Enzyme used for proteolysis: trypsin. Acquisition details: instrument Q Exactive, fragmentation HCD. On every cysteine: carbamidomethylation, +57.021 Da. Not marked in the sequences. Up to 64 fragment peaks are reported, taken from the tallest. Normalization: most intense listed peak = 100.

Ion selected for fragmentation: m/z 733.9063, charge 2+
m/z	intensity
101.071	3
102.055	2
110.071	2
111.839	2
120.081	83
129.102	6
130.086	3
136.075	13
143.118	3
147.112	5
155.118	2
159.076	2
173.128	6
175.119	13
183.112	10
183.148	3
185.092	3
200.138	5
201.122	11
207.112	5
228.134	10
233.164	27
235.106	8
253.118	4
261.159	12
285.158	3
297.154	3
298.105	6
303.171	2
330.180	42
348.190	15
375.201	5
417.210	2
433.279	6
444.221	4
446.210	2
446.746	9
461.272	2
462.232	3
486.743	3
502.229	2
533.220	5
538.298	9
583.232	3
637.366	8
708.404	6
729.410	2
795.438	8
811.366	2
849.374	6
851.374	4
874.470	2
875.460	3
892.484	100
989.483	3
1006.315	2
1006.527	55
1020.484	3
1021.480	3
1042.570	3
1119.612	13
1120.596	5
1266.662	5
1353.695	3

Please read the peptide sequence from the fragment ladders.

Precursor m/z = 733.9063, charge = 2+, neutral mass = 1465.798 Da.

y ladder as read from the C-terminus, with water plus a proton (19.018) as the base:
y1 175.119: +156.101 = R
y ion 538.298: +363.179 = an open gap
y ion 637.366: +99.068 = V
y ion 708.404: +71.038 = A
y ion 795.438: +87.034 = S
y ion 892.484: +97.046 = P
y ion 1006.527: +114.043 = N
y ion 1119.612: +113.085 = L/I
y ion 1266.662: +147.050 = F
y ion 1353.695: +87.033 = S
The gap from the last y ion to the whole peptide (MH+) is 113.11, which corresponds to L/I

The b-ion series, read from the N-terminus, with a start of 1.007 (one proton):
b2 201.122: +200.115 = tentatively L/I + S, or T + V, order unknown
b3 348.190: +147.068 = F
b4 461.272: +113.082 = L/I

The steps fix LSFLNPSAV[363.179 Da]R, where a mass stands for residues that they leave open. Mass does not tell L from I, so L stands for either.

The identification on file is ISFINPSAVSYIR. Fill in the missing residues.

363.179 Da is SYI, whose residues add up to 363.179.
The peptide's calculated mass is 1465.793 Da.

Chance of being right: 99%
Peak annotations:
mz,ion
175.119,y(1)
538.298,y(4)
637.366,y(5)
708.404,y(6)
795.438,y(7)
892.484,y(8)
446.746,y(8)++
1006.527,y(9)
1119.612,y(10)
1266.662,y(11)
1353.695,y(12)
201.122,b(2)
348.190,b(3)
461.272,b(4)
874.470,y(8)-H2O
875.460,y(8)-NH3
183.112,b(2)-H2O
330.180,b(3)-H2O
173.128,a(2)
433.279,a(4)
159.076,int(SA)
185.092,int(PS)
200.138,int(IN-CO)
207.112,int(SF-CO)
228.134,int(IN)
233.164,int(FI-CO)
235.106,int(SF)
261.159,int(FI)
375.201,int(FIN)
462.232,int(SFIN)
120.081,imm F
136.075,imm Y